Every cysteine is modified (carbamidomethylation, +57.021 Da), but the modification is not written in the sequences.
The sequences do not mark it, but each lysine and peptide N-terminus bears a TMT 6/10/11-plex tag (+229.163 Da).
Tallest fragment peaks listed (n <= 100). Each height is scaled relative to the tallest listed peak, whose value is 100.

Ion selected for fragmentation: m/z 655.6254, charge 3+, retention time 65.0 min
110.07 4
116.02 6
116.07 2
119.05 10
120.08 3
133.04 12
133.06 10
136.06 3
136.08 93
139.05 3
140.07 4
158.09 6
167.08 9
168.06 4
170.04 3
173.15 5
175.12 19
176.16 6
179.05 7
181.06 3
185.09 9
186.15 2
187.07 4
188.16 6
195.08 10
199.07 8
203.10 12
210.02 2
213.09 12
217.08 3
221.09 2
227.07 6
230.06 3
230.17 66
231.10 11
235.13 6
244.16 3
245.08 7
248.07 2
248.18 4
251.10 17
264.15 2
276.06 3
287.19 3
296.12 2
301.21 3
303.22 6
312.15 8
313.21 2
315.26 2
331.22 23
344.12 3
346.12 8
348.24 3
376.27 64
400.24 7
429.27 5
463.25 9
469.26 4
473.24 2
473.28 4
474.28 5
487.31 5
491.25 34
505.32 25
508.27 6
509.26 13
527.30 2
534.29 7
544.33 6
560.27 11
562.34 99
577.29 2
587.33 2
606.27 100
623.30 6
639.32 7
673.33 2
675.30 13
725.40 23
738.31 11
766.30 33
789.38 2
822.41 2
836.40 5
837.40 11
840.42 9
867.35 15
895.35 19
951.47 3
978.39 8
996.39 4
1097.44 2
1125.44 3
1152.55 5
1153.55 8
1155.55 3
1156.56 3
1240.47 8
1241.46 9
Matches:
* TCN(deam)CETEDYGEK [0.99]
Elemental formula: C74[13C]8H127N17[15N]2O32S2; Share of listed intensity explained: 69%; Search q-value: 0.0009; Protein match: Heterogeneous nuclear ribonucleoprotein U (HNRNPU, Q00839); Organism: Homo sapiens; Observed mass: 1963.854 Da; Residues whose order the peaks leave open: none
Ions assigned: {"133.04": "immonium C(cam)", "136.08": "immonium Y", "187.07": "internal GE", "203.10": "internal ET-CO", "213.09": "internal ET-H2O", "217.08": "internal ED-CO", "221.09": "internal YG", "227.07": "internal ED-H2O", "230.17": "intact tag", "231.10": "internal ET", "244.16": "y2-H2O²⁺", "245.08": "internal ED", "248.07": "internal CN(deam)-CO", "276.06": "internal CN(deam)", "303.22": "a1", "331.22": "b1", "346.12": "internal TED", "376.27": "y1", "463.25": "a2", "473.24": "b2-H2O", "487.31": "y2-H2O", "491.25": "b2", "505.32": "y2", "544.33": "y3-H2O", "562.34": "y3", "606.27": "b3", "725.40": "y4", "738.31": "a4", "766.30": "b4", "822.41": "y5-H2O", "840.42": "y5", "867.35": "a5", "895.35": "b5", "978.39": "b6-H2O", "996.39": "b6", "1097.44": "a7", "1125.44": "b7", "1240.47": "b8", "1241.46": "b8+i"}

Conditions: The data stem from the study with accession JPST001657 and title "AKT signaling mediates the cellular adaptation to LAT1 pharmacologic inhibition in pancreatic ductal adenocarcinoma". This one is from Homo sapiens. Conditions of this sample: strain: MIA PaCa-2; material: cells. Peptides were produced with trypsin as the protease. Instrument = Q Exactive.